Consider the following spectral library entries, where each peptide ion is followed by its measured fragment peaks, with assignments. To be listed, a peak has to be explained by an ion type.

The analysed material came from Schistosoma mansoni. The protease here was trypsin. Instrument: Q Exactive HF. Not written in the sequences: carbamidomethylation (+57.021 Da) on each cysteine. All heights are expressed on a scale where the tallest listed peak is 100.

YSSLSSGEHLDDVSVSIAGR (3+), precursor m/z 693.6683
{173.128, 100} (internal SL-CO)
{175.119, 6} (y1)
{201.123, 30} (internal SL)
{223.107, 16} (a2)
{251.103, 6} (b2)
{303.175, 6} (y3)
{320.124, 9} (b3-H2O)
{503.293, 24} (y5)
{689.391, 29} (y7)
{788.461, 25} (y8)
{903.485, 9} (y9)
{1018.514, 32} (y10)
{1131.598, 45} (y11)
{1268.651, 7} (y12)
Assignment confidence: 0.99